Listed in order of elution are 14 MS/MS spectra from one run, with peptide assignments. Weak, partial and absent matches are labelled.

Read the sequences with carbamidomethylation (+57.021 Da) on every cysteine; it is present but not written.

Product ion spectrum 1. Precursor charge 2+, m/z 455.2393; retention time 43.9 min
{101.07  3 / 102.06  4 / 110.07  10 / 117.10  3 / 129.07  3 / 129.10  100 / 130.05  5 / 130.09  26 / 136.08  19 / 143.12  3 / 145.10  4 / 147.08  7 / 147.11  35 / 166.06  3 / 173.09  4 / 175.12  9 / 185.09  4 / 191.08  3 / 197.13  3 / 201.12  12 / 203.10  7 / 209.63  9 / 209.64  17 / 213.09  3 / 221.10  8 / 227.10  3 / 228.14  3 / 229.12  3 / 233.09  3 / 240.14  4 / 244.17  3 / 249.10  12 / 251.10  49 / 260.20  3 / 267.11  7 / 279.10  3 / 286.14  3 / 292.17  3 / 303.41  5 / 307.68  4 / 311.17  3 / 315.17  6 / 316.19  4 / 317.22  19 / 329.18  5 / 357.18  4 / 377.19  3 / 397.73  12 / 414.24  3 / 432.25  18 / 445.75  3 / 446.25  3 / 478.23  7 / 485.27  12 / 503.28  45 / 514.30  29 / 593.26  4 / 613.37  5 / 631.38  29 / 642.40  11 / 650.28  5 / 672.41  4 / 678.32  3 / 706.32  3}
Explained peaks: {"y1": 147.11, "y2": 260.20, "y3": 317.22, "y4": 432.25, "y5": 503.28, "y6": 631.38, "y6++": 316.19, "y7++": 397.73, "b2": 279.10, "b4": 478.23, "b5": 593.26, "b6": 650.28, "y1-H2O": 129.10, "y1-NH3": 130.09, "y4-H2O": 414.24, "y6-NH3++": 307.68, "a2": 251.10, "internal N(deam)GI": 286.14, "internal YK": 292.17, "internal KAN(deam)": 315.17, "internal AN(deam)GI": 357.18, "Imm-Y": 136.08}
Candidate: DYKAN(deam)GIK (confidence 0.99)
Organism: Drosophila melanogaster

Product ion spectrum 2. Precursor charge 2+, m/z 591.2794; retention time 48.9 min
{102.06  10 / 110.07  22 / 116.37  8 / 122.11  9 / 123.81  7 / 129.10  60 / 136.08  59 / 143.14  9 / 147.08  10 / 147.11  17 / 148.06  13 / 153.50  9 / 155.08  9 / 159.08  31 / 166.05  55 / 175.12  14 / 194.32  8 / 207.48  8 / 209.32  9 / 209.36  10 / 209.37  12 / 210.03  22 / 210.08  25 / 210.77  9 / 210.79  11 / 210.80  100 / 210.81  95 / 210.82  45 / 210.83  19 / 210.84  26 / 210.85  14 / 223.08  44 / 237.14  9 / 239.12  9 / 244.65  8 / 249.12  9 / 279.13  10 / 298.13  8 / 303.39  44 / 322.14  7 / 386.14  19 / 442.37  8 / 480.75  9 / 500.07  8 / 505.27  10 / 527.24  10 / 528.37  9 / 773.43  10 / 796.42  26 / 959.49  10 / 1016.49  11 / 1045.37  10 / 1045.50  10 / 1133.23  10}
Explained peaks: {"y1": 166.05, "y2": 223.08, "y3": 386.14, "b7": 796.42, "b8": 959.49, "b9": 1016.49, "y1-CH4SO": 102.06, "y2-CH4SO": 159.08, "y3-CH4SO": 322.14, "Imm-H": 110.07, "Imm-Y": 136.08}
Candidate: KITHCGVYGM(ox) (confidence 0.45)

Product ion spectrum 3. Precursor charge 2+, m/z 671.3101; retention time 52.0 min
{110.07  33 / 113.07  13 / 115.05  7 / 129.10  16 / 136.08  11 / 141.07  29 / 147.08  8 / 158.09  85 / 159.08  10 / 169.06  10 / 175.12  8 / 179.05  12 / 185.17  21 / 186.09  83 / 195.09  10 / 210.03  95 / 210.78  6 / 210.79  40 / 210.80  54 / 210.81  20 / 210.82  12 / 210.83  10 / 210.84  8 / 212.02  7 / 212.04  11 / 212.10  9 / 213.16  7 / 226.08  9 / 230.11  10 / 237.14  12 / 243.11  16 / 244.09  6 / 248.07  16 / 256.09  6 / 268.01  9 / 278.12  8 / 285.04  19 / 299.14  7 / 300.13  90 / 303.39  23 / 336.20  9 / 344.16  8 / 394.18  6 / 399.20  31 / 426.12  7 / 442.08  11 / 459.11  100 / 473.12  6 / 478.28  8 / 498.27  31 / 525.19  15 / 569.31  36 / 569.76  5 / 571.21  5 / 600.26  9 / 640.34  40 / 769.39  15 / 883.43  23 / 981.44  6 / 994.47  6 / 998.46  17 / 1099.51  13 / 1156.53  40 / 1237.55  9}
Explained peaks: {"y3": 300.13, "y4": 399.20, "y5": 498.27, "y6": 569.31, "y7": 640.34, "y8": 769.39, "y9": 883.43, "y10": 998.46, "y11": 1099.51, "y12": 1156.53, "b2": 186.09, "b3": 243.11, "b4": 344.16, "y10-NH3": 981.44, "y12-H2O++": 569.76, "b2-NH3": 169.06, "b3-NH3": 226.08, "a2": 158.09, "internal GT-H2O": 141.07, "internal GT": 159.08, "internal HG": 195.09, "internal AGT-H2O": 212.10, "internal AGT": 230.11, "internal VH": 237.14, "internal NE": 244.09, "internal VVH": 336.20, "Imm-H": 110.07}
Candidate: NAGTDNEAAVVHGS (confidence 0.99)
Specificity: one end was not made by the enzyme

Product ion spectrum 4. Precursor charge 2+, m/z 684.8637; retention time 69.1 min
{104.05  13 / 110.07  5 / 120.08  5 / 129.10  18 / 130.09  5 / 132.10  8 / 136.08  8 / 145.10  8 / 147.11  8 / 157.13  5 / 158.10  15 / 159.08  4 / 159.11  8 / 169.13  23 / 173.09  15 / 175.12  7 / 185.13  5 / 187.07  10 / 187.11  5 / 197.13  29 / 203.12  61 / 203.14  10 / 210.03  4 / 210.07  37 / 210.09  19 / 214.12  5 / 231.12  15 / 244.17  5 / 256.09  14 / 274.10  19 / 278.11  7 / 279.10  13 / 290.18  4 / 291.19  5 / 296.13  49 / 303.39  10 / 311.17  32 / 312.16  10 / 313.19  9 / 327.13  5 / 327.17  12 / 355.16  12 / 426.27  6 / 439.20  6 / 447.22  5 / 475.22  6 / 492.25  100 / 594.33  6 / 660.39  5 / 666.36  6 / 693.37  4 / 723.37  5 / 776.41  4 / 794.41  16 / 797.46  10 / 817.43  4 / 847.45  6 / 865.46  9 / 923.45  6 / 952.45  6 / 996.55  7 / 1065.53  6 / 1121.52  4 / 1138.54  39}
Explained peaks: {"y1": 132.10, "y2": 203.14, "y6": 660.39, "y7": 797.46, "y9": 996.55, "b2": 187.07, "b3": 274.10, "b9": 952.45, "b10": 1065.53, "y2-H2O": 185.13, "b3-H2O": 256.09, "a2": 159.08, "Imm-H": 110.07}
Candidate: ADSVAQHKDITAL (confidence 0.90)
Organism: Drosophila melanogaster; Specificity: one end was not made by the enzyme

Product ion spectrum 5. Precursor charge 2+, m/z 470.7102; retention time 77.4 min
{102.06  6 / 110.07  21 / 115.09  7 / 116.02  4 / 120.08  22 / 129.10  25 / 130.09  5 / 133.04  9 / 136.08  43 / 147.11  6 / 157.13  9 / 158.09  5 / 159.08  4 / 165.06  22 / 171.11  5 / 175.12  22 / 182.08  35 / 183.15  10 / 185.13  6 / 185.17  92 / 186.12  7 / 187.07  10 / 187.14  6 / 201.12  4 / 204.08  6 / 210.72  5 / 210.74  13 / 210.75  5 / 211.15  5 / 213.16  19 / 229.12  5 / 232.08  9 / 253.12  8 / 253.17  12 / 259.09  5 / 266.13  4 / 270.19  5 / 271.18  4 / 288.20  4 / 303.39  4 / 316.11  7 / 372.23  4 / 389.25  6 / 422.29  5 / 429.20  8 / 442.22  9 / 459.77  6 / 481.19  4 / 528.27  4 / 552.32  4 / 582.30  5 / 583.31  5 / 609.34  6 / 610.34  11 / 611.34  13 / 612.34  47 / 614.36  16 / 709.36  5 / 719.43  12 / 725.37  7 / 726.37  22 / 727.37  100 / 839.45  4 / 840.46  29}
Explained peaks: {"y1": 182.08, "y2": 253.12, "b2": 171.11, "b4": 429.20, "b5": 528.27, "Imm-E": 102.06, "Imm-C(cam)": 133.04, "Imm-Y": 136.08}
Candidate: LGEEVCAY (confidence 0.80)

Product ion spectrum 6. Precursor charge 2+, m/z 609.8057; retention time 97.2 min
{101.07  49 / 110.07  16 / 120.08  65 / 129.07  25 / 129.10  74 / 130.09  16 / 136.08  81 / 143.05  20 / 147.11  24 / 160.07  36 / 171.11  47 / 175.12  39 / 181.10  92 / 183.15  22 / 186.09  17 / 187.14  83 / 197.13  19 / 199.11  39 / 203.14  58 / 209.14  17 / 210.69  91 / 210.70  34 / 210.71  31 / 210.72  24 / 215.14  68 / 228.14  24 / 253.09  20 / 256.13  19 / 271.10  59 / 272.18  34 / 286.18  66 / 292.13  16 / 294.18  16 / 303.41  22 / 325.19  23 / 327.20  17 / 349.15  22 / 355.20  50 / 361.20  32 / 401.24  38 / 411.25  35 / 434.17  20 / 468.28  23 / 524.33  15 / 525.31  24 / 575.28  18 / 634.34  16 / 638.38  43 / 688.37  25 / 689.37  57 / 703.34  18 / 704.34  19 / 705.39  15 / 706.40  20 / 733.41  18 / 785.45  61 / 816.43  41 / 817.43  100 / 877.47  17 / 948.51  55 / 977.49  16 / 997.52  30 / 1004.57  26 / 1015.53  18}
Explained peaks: {"y1": 175.12, "y3": 411.25, "y4": 524.33, "y5": 638.38, "y6": 785.45, "y7": 948.51, "b2": 143.05, "b3": 271.10, "b4": 434.17, "b3-H2O": 253.09, "internal GQY": 349.15, "Imm-Q": 101.07, "Imm-H": 110.07, "Imm-F": 120.08, "Imm-Y": 136.08}
Candidate: (fo)-GGQYFNIHVR (confidence 0.75)

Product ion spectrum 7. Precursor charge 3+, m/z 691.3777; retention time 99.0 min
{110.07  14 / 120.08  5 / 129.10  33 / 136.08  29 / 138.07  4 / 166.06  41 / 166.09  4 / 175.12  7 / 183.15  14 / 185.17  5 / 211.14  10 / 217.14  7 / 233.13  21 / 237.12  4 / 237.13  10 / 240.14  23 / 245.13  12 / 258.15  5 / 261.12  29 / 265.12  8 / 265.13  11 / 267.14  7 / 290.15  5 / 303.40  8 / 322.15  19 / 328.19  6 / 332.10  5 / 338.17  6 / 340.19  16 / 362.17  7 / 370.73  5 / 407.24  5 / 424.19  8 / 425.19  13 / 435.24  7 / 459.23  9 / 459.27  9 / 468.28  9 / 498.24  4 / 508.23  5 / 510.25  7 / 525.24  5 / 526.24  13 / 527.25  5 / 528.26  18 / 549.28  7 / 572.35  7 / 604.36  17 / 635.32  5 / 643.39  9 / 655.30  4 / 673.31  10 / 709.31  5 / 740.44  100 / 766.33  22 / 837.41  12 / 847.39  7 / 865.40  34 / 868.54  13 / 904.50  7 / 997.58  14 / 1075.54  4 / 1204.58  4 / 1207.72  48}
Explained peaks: {"y1": 175.12, "y4": 459.27, "y5": 572.35, "y6": 643.39, "y7": 740.44, "y7++": 370.73, "y8": 868.54, "y9": 997.58, "y11": 1207.72, "y11++": 604.36, "y17++": 904.50, "b1": 166.06, "b2": 265.13, "b3": 322.15, "b4": 435.24, "b5": 549.28, "b6": 709.31, "b7": 766.33, "b8": 865.40, "b10": 1075.54, "b11": 1204.58, "b8-H2O": 847.39, "a1": 138.07, "a2": 237.13, "a4": 407.24, "a8": 837.41, "internal PI-CO": 183.15, "internal PI": 211.14, "internal EK-H2O": 240.14, "internal EK": 258.15, "internal NCG": 332.10, "internal PIE": 340.19, "internal PIEK": 468.28, "Imm-H": 110.07}
Candidate: (fo)-HVGLNCGVPIEKPALGINR (confidence 0.90)
Organism: Drosophila melanogaster

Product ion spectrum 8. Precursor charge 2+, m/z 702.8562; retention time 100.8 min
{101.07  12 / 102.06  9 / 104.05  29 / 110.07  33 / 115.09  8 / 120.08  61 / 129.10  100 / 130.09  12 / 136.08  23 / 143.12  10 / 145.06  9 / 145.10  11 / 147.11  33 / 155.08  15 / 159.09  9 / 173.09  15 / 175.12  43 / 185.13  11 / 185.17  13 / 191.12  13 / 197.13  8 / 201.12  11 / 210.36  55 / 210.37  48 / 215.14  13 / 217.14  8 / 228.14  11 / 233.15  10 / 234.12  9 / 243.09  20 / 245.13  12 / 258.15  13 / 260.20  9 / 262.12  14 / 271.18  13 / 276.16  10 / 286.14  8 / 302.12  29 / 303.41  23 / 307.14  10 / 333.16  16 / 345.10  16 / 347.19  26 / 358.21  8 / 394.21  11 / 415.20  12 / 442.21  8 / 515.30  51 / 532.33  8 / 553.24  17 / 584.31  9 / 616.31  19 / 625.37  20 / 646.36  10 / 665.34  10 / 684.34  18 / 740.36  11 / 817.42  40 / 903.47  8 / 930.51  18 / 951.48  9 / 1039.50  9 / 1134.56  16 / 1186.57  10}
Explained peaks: {"y1": 147.11, "y2": 276.16, "y3": 347.19, "y5": 646.36, "y7": 817.42, "y8": 930.51, "y10": 1134.56, "y11++": 616.31, "b2": 173.09, "y1-H2O": 129.10, "y1-NH3": 130.09, "y2-H2O": 258.15, "y11-CH4SO++": 584.31, "b2-H2O": 155.08, "b10-H2O": 1039.50, "a2": 145.10, "internal PGM(ox)": 302.12, "internal PGM(ox)L": 415.20, "Imm-E": 102.06, "Imm-M": 104.05, "Imm-W": 159.09}
Candidate: ATPGM(ox)LGNWIAEK with an M+1 precursor (confidence 0.98)
Organism: Drosophila melanogaster

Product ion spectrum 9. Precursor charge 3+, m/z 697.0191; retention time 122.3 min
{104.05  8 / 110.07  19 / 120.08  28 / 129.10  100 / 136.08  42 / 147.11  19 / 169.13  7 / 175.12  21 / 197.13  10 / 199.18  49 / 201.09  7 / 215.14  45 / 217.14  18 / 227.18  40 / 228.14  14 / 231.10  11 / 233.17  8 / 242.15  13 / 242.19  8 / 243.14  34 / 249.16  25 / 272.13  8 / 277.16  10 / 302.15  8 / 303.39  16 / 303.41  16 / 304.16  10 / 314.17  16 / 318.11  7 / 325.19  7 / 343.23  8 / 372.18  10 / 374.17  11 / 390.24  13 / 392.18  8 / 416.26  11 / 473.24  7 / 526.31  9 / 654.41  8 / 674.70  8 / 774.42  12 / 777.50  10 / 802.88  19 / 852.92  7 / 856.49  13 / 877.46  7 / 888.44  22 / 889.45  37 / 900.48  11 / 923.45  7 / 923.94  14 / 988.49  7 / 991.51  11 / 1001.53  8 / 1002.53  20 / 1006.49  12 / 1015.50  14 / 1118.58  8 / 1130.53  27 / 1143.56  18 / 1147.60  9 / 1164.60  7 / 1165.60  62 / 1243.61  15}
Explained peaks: {"y1": 175.12, "y4": 526.31, "y5": 654.41, "y7": 900.48, "y8": 1015.50, "y9": 1130.53, "y10": 1243.61, "y13++": 802.88, "y16++": 923.45, "b2": 243.14, "b3": 314.17, "a2": 215.14, "internal AAV": 242.15, "internal EAA": 272.13, "internal EMI": 374.17, "Imm-M": 104.05, "Imm-H": 110.07, "y16++ isotope": 923.94}
Candidate: IEAAVTEMIDDMDKTHLR with an M+1 precursor (confidence 0.90)
Organism: Drosophila melanogaster

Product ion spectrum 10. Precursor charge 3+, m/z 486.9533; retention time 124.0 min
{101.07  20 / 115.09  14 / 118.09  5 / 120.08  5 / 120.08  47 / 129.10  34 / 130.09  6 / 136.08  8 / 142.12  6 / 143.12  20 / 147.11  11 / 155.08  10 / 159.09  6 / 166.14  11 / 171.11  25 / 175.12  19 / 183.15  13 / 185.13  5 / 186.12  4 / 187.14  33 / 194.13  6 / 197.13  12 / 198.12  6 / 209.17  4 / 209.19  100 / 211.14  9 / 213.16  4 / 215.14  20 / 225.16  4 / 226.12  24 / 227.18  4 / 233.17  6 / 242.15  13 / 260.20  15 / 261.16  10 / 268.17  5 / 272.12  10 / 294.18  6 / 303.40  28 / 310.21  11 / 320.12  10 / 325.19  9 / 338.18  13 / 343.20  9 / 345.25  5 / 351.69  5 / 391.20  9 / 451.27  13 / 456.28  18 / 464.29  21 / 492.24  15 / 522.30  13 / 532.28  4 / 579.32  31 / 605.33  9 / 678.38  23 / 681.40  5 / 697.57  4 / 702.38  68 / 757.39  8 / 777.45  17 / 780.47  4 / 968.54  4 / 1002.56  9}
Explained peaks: {"y1": 147.11, "y2": 260.20, "y4": 464.29, "y5": 579.32, "y6": 678.38, "y7": 777.45, "y9": 1002.56, "b2": 215.14, "b4": 456.28, "b6": 681.40, "b7": 780.47, "y1-H2O": 129.10, "y1-NH3": 130.09, "b2-H2O": 197.13, "b3-H2O": 310.21, "a2": 187.14, "internal VDG": 272.12, "internal DGF": 320.12, "internal PQV": 325.19, "internal TLQ": 343.20, "Imm-Q": 101.07, "Imm-F": 120.08}
Candidate: ITLQPQVVDGFLK with an M+1 precursor (confidence 0.99)
Organism: Drosophila melanogaster

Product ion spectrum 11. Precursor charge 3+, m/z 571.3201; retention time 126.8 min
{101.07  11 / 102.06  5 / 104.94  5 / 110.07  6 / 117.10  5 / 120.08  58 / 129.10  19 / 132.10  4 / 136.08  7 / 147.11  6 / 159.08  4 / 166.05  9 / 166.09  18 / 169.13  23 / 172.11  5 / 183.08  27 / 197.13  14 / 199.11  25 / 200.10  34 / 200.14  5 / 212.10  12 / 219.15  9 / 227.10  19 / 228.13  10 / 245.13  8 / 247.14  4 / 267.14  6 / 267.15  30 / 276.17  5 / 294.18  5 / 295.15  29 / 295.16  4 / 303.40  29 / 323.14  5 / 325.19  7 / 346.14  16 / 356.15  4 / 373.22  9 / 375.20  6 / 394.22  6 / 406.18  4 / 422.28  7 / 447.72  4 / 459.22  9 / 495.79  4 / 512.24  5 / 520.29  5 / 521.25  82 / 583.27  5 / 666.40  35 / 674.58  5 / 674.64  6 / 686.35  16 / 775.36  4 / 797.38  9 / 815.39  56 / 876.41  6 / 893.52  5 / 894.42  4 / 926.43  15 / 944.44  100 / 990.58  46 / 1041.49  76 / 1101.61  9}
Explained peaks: {"y1": 147.11, "y2": 294.18, "y3": 422.28, "y5": 666.40, "y7": 893.52, "y8": 990.58, "y8++": 495.79, "b2": 200.10, "y1-H2O": 129.10, "y2-H2O": 276.17, "y5-NH3++": 325.19, "y9-NH3": 1101.61, "b2-NH3": 183.08, "a2": 172.11, "internal PFK": 373.22, "internal FVQ": 375.20, "internal FFV": 394.22, "internal PFKF": 520.29, "Imm-Q": 101.07, "Imm-F": 120.08}
Candidate: AQFFVQPNIPFKFK with an M+1 precursor (confidence 0.99)
Organism: Drosophila melanogaster

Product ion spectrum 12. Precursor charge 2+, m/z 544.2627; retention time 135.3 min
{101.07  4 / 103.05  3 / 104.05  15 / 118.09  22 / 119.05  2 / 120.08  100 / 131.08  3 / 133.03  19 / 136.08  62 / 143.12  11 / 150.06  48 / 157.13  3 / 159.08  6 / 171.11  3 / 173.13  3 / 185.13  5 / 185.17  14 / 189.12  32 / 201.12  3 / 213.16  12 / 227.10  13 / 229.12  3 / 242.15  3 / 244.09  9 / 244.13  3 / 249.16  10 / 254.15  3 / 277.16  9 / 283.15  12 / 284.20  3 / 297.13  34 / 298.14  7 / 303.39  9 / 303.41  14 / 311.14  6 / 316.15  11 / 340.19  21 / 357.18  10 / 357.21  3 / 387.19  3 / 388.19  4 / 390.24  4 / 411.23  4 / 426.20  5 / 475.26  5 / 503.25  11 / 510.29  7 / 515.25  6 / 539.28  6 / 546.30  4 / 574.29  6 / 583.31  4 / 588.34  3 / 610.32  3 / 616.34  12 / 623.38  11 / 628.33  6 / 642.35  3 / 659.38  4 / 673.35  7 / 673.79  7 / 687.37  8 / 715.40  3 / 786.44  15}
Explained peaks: {"y1": 150.06, "y2": 297.13, "b2": 159.08, "b4": 387.19, "b5": 515.25, "b6": 628.33, "b3-H2O": 254.15, "b6-H2O": 610.32, "a2": 131.08, "internal SL-CO": 173.13, "internal SL": 201.12, "internal LD": 229.12, "internal QL": 242.15, "internal DQ": 244.09, "internal LY-CO": 249.16, "internal LY": 277.16, "internal YF-CO": 283.15, "internal SLD-H2O": 298.14, "internal YF": 311.14, "internal SLD": 316.15, "internal LDQ": 357.18, "Imm-Q": 101.07, "Imm-M": 104.05, "Imm-F": 120.08, "Imm-Y": 136.08}
Candidate: ASLDQLYFM (confidence 0.99)
Organism: Drosophila melanogaster; Specificity: one end was not made by the enzyme

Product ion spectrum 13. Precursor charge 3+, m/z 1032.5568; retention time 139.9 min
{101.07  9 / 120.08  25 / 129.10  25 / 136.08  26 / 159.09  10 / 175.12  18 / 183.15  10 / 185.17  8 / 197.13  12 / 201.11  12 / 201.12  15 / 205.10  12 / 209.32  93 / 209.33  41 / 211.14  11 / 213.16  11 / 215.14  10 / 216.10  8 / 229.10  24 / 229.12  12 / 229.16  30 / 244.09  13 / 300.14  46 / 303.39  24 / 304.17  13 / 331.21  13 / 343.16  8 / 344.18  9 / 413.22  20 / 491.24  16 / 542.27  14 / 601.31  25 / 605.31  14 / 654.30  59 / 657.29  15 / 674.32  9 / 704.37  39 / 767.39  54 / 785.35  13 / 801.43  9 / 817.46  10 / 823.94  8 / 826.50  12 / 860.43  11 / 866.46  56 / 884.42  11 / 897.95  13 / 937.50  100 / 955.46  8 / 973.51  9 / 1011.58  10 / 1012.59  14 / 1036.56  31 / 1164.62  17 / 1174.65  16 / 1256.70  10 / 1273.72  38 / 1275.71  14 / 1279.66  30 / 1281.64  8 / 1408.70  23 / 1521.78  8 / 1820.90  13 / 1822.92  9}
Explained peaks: {"y1": 175.12, "y3": 331.21, "y4": 491.24, "y5": 654.30, "y6": 767.39, "y7": 866.46, "y8": 937.50, "y9": 1036.56, "y10": 1164.62, "y11": 1279.66, "y12": 1408.70, "y13": 1521.78, "y16": 1820.90, "b2": 215.14, "b3": 344.18, "b7": 826.50, "b9": 1011.58, "b10": 1174.65, "b11": 1273.72, "b2-H2O": 197.13, "b11-NH3": 1256.70, "internal VI-CO": 185.17, "internal PM-CO": 201.11, "internal VI": 213.16, "internal DQ-CO": 216.10, "internal PM": 229.10, "internal DQ": 244.09, "internal PMA": 300.14, "internal DQV": 343.16, "internal PMAI": 413.22, "internal PMAIE": 542.27, "internal PMAIED": 657.29, "Imm-Q": 101.07, "Imm-Y": 136.08, "b9 isotope": 1012.59}
Candidate: LTELLKQGQYVPMAIEDQVAVIYCGVR with an M+2 precursor (confidence 0.90)
Organism: Drosophila melanogaster

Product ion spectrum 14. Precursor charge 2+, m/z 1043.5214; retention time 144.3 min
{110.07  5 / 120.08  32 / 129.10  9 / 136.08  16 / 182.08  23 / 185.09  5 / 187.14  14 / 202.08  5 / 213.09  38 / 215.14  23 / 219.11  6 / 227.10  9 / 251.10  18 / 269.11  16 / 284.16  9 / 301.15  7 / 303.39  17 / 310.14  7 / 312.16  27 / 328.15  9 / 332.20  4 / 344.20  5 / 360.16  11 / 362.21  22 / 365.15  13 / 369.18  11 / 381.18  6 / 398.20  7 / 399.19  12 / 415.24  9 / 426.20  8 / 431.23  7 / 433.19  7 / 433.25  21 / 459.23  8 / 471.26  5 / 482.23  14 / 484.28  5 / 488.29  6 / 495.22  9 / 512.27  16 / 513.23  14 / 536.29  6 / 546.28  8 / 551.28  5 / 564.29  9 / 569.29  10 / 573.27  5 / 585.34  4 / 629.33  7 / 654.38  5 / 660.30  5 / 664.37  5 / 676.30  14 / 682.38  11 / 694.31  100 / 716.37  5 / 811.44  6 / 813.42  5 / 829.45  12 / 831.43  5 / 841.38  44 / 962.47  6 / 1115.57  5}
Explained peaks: {"y1": 182.08, "y2": 269.11, "y5": 482.23, "y7": 694.31, "y8": 841.38, "b2": 215.14, "b3": 362.21, "b4": 433.25, "b5": 564.29, "b9": 962.47, "y2-H2O": 251.10, "y4-H2O": 365.15, "y7-H2O": 676.30, "b3-H2O": 344.20, "b4-H2O": 415.24, "b5-H2O": 546.28, "a2": 187.14, "a5": 536.29, "internal PD-CO": 185.09, "internal GGS": 202.08, "internal PD": 213.09, "internal FA": 219.11, "internal PE": 227.10, "internal VGGS": 301.15, "internal PET-H2O": 310.14, "internal PDV": 312.16, "internal PET": 328.15, "internal LFA": 332.20, "internal FPD": 360.16, "internal PDVG": 369.18, "internal PETA": 399.19, "internal PDVGG": 426.20, "internal FPDV": 459.23, "internal PETAI": 512.27, "internal PDVGGS": 513.23, "internal PETAIG": 569.29, "Imm-F": 120.08, "Imm-Y": 136.08}
Candidate: TLFAMPETAIGLFPDVGGSY (confidence 0.99)
Organism: Drosophila melanogaster; Specificity: one end was not made by the enzyme

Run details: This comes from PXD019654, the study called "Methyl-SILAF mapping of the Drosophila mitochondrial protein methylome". The specimen is from Drosophila melanogaster. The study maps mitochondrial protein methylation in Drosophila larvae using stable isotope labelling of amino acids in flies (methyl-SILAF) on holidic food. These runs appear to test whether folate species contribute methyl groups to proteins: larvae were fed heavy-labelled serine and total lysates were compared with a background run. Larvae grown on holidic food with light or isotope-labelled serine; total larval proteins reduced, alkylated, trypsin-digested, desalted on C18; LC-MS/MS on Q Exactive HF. The enzyme used for digestion was trypsin. The data were collected using HCD fragmentation.